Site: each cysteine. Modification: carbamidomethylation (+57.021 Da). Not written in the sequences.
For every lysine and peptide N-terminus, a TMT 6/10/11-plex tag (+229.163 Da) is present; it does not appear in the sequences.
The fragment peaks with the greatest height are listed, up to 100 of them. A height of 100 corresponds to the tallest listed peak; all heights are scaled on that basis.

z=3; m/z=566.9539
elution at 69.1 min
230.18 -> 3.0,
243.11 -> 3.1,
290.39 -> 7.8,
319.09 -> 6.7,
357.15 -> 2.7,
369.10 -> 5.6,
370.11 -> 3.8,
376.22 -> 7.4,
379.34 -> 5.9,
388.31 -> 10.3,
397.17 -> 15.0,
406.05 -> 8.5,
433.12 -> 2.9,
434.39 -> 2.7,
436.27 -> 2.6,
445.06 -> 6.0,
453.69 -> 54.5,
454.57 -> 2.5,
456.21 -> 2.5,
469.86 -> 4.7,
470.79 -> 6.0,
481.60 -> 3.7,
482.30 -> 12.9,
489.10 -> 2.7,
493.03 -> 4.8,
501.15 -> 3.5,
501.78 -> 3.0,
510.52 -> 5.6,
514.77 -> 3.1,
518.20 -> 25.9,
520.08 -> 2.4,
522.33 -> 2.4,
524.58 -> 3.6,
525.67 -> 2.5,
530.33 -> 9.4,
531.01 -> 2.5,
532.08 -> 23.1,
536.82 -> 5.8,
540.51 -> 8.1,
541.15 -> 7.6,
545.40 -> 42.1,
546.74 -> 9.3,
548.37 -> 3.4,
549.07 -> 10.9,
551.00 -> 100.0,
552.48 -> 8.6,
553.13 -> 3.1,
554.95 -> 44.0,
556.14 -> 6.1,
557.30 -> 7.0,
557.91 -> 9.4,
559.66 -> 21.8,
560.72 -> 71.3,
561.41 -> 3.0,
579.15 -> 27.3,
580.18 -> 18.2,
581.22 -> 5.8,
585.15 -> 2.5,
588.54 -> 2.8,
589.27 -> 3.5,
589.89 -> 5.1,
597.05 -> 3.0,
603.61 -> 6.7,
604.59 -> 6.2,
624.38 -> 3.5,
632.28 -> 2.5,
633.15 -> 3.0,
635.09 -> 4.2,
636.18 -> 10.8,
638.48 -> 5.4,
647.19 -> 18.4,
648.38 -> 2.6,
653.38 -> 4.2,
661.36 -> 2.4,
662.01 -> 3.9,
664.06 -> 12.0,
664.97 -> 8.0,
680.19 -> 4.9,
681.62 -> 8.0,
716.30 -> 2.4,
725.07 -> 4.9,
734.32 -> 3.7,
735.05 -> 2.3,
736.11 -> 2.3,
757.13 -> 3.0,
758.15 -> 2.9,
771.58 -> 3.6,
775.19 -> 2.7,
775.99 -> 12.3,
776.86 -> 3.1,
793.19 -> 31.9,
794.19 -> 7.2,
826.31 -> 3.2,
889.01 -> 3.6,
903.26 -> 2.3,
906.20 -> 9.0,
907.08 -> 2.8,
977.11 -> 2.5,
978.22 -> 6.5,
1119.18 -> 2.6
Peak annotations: 406.05 y(4) | 493.03 y(5) | 664.06 y(7) | 397.17 y(8)(2+) | 906.20 y(9) | 453.69 y(9)(2+) | 680.19 b(4) | 518.20 b(7)(2+) | 647.19 b(10)(2+) | 532.08 y(6)-H2O | 793.19 y(8) or b(5) | 560.72 parent-H2O(3+) | 907.08 y(9) 13C
Candidate: YAESILENGSSSGR (95%)
Elemental formula: C68[13C]4H116N19[15N]O27 | Explained intensity: 30% | Backbone bonds with an ion: 6 of 13 | Source protein: HECT domain E3 ubiquitin protein ligase 4 (Hectd4, E9Q2E4) | Location: 2128-2141 | Observed mass: 1697.840 Da

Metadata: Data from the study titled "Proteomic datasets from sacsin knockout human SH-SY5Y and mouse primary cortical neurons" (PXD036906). Material from Mus musculus was analysed. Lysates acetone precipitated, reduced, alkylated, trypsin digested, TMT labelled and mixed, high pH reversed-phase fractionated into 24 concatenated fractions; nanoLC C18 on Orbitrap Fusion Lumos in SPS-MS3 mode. Protein cleavage by trypsin. The technique used to fragment the peptides was CID. Low-resolution MS/MS; allow 0.5 m/z on fragment masses.